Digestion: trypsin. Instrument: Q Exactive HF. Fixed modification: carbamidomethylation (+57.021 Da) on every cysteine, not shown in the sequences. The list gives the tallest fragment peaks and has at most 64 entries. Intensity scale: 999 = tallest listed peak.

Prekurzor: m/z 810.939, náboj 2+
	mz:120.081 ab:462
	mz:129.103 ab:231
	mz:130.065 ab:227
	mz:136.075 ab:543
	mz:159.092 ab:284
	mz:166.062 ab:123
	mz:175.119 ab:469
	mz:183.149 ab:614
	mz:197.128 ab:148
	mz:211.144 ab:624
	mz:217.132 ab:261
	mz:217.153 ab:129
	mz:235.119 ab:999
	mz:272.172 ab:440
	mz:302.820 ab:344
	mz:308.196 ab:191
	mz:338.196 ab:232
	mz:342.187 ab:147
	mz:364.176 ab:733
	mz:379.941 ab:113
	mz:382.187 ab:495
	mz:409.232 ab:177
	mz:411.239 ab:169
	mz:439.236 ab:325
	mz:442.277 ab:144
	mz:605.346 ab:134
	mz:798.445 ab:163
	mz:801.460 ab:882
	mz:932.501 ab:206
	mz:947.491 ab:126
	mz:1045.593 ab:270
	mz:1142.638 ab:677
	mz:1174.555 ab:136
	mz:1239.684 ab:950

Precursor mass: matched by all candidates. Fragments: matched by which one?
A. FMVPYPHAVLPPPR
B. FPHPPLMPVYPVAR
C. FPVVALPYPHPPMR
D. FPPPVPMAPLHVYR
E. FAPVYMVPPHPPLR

Best fit: B
Count of matched b and y ions: 2 for A, 9 for B, 1 for C, 3 for D and 1 for E.

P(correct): 0.99
Fragment ions:
120.081 imm. F
136.075 imm. Y
175.119 y1
183.149 internal PL-CO
197.128 internal PV
211.144 internal PL
217.132 a2
235.119 internal PH
308.196 internal PPL
342.187 internal PLM
364.176 b3-H2O
382.187 b3
439.236 internal PPLM
442.277 y4
605.346 y5
801.460 y7
932.501 y8
1045.593 y9
1142.638 y10
1239.684 y11